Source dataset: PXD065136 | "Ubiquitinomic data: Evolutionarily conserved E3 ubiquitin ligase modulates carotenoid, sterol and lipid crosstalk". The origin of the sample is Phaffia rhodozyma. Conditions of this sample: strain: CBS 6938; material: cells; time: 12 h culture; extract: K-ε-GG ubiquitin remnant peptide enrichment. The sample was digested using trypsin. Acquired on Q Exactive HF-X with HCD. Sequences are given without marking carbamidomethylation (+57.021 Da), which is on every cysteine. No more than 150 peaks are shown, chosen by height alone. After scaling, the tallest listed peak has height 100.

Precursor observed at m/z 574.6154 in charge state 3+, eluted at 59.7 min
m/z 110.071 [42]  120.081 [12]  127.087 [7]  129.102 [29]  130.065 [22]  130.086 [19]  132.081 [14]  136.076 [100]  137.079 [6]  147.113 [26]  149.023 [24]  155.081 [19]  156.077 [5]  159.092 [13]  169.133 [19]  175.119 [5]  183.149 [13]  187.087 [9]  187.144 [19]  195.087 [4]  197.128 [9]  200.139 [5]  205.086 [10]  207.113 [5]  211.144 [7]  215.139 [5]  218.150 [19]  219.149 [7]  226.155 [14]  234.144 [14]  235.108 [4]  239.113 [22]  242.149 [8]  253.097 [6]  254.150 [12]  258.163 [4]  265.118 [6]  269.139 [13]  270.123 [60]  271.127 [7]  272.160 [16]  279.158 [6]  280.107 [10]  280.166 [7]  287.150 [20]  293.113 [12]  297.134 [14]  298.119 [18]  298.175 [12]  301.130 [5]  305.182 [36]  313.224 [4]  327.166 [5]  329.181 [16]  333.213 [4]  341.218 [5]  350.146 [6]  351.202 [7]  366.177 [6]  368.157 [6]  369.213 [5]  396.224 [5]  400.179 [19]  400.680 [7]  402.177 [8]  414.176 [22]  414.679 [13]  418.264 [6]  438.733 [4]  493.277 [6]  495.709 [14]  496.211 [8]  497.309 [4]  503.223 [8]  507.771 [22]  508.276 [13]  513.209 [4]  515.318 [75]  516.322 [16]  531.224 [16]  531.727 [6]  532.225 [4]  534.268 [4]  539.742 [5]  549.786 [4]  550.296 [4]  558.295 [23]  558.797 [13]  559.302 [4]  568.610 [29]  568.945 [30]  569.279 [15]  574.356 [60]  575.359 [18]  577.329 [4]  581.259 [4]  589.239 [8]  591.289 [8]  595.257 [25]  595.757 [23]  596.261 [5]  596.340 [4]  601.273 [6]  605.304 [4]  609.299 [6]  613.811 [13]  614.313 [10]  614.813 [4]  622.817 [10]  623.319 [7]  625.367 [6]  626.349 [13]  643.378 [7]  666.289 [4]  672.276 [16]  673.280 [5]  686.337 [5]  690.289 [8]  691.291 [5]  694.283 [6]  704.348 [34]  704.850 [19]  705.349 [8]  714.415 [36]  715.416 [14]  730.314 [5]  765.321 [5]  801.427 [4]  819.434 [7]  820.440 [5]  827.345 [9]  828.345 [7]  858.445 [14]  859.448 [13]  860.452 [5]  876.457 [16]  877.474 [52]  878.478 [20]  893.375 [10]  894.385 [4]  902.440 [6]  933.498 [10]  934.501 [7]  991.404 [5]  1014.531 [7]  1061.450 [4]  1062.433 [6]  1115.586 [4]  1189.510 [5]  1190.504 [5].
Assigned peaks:
m/z 147.113: y1 +K
m/z 218.150: y2 +A
m/z 305.182: y3 +S
m/z 418.264: y4 +L
m/z 515.318: y5 +P
m/z 258.163: y5(2+)
m/z 643.378: y6 +Q
m/z 714.415: y7 +A
m/z 877.474: y8 +Y
m/z 1014.531: y9 +H
m/z 507.771: y9(2+)
m/z 1115.586: y10 +T
m/z 558.295: y10(2+)
m/z 622.817: y11(2+) +E
m/z 704.348: y12(2+) +Y
m/z 129.102: y1-18
m/z 130.086: y1-17
m/z 200.139: y2-18
m/z 497.309: y5-18
m/z 625.367: y6-18
m/z 626.349: y6-17
m/z 549.786: y10-17(2+)
m/z 613.811: y11-18(2+)
m/z 297.134: b2-18
m/z 298.119: b2-17
m/z 589.239: b4-18
m/z 690.289: b5-18
m/z 827.345: b6-18
m/z 414.176: b6-18(2+)
m/z 495.709: b7-18(2+)
m/z 1061.450: b8-18
m/z 1062.433: b8-17
m/z 531.224: b8-18(2+)
m/z 1189.510: b9-18
m/z 595.257: b9-18(2+)
m/z 287.150: a2
m/z 568.610: p-18(3+)
m/z 183.149: internal PL-28
m/z 207.113: internal YA-28
m/z 211.144: internal PL
m/z 235.108: internal YA
m/z 239.113: internal TH
m/z 254.150: internal LSA-18
m/z 265.118: internal YE-28
m/z 272.160: internal LSA
m/z 280.166: internal PLS-18
m/z 293.113: internal YE
m/z 298.175: internal PLS
m/z 301.130: internal HY
m/z 350.146: internal ETH-18
m/z 368.157: internal ETH
m/z 369.213: internal PLSA
m/z 402.177: internal THY
m/z 110.071: H immonium
m/z 136.076: Y immonium
m/z 159.092: W immonium
m/z 137.079: Y immonium M+1
m/z 414.679: b6-18(2+) M+1
m/z 496.211: b7-18(2+) M+1
m/z 508.276: y9(2+) M+1
m/z 516.322: y5 M+1
m/z 531.727: b8-18(2+) M+1
m/z 532.225: b8-18(2+) M+2
m/z 558.797: y10(2+) M+1
m/z 559.302: y10(2+) M+2
m/z 568.945: p-18(3+) M+1
m/z 569.279: p-18(3+) M+2
m/z 595.757: b9-18(2+) M+1
m/z 596.261: b9-18(2+) M+2
m/z 614.313: y11-18(2+) M+1
m/z 614.813: y11-18(2+) M+2
m/z 623.319: y11(2+) M+1
m/z 691.291: b5-18 M+1
m/z 704.850: y12(2+) M+1
m/z 705.349: y12(2+) M+2
m/z 715.416: y7 M+1
m/z 828.345: b6-18 M+1
m/z 878.478: y8 M+1
m/z 1190.504: b9-18 M+1
Interpretation: QWYETHYAQPLSAK 99%
Modifications: none
Formula: C80H112N20O23
Theoretical neutral mass: 1720.8209 Da
Mass error: +2.0 ppm
Cleavages seen: 12 of 13
Species: Phaffia rhodozyma
Precursor neutral mass: 1720.824 Da
Stretches of unproven order: Q1-W2